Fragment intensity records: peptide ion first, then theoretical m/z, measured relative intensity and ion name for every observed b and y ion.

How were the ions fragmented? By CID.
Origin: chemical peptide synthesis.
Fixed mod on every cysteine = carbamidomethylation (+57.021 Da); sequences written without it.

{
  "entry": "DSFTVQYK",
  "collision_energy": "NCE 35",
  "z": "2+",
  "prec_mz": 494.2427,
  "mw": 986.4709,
  "msms": [[147.11, 2, "y1"], [203.07, 20, "b2"], [269.16, 1, "y4++"], [310.18, 23, "y2"], [319.68, 1, "y5++"], [350.13, 8, "b3"], [393.21, 50, "y6++"], [436.73, 6, "y7++"], [438.23, 30, "y3"], [451.18, 20, "b4"], [537.30, 45, "y4"], [550.25, 7, "b5"], [638.35, 100, "y5"], [678.31, 7, "b6"], [785.42, 72, "y6"], [841.37, 6, "b7"], [872.45, 1, "y7"]]
}

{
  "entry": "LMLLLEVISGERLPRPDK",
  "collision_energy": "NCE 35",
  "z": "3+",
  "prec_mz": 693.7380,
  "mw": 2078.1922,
  "msms": [[245.13, 6, "b2"], [258.15, 1, "y4++"], [262.14, 1, "y2"], [358.22, 8, "b3"], [359.19, 1, "y3"], [363.22, 1, "y6++"], [441.27, 3, "y7++"], [471.30, 5, "b4"], [515.29, 1, "y4"], [534.30, 13, "y9++"], [577.82, 8, "y10++"], [584.38, 5, "b5"], [612.35, 15, "y5"], [634.36, 10, "y11++"], [683.89, 30, "y12++"], [713.43, 2, "b6"], [725.43, 1, "y6"], [734.43, 1, "b13++"], [748.41, 39, "y13++"], [782.96, 1, "b14++"], [804.96, 58, "y14++"], [812.49, 3, "b7"], [861.50, 40, "y15++"], [881.53, 3, "y7"], [909.54, 6, "b16++"], [918.04, 100, "y16++"], [925.58, 3, "b8"], [967.05, 4, "b17++"], [983.56, 11, "y17++"], [1010.57, 1, "y8"], [1012.61, 3, "b9"], [1067.60, 1, "y9"], [1069.63, 1, "b10"], [1154.63, 1, "y10"], [1198.68, 1, "b11"]]
}

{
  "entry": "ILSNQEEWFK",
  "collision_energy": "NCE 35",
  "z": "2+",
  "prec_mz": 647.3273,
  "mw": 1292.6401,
  "msms": [[227.18, 13, "b2"], [294.18, 8, "y2"], [314.21, 4, "b3"], [369.68, 1, "y5++"], [428.25, 1, "b4"], [480.26, 11, "y3"], [490.73, 1, "y7++"], [534.24, 12, "y8++"], [556.31, 3, "b5"], [590.79, 12, "y9++"], [609.30, 8, "y4"], [685.35, 3, "b6"], [738.35, 15, "y5"], [814.39, 5, "b7"], [866.40, 8, "y6"], [980.45, 10, "y7"], [1000.47, 4, "b8"], [1067.48, 100, "y8"], [1147.54, 5, "b9"], [1180.56, 3, "y9"]]
}

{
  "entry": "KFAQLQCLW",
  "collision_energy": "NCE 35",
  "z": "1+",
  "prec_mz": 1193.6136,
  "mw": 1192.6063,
  "msms": [[347.21, 1, "b3"], [475.27, 2, "b4"], [478.21, 1, "y3"], [588.35, 12, "b5"], [606.27, 2, "y4"], [716.41, 13, "b6"], [719.35, 2, "y5"], [847.41, 2, "y6"], [876.44, 16, "b7"], [918.45, 3, "y7"], [989.52, 100, "b8"], [1065.52, 4, "y8"]]
}

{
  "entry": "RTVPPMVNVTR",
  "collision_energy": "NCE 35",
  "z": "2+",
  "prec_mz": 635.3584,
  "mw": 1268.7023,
  "msms": [[258.16, 14, "b2"], [276.17, 14, "y2"], [276.17, 14, "b5++"], [341.69, 9, "b6++"], [357.22, 28, "b3"], [360.20, 10, "y6++"], [375.24, 10, "y3"], [391.22, 14, "b7++"], [448.24, 20, "b8++"], [454.28, 51, "b4"], [457.25, 50, "y8++"], [489.28, 19, "y4"], [497.78, 14, "b9++"], [548.30, 20, "b10++"], [551.33, 10, "b5"], [557.31, 24, "y10++"], [588.35, 12, "y5"], [682.37, 26, "b6"], [719.39, 4, "y6"], [781.44, 41, "b7"], [816.44, 15, "y7"], [895.48, 29, "b8"], [913.49, 100, "y8"], [994.55, 20, "b9"], [1012.56, 28, "y9"], [1095.60, 56, "b10"], [1113.61, 73, "y10"]]
}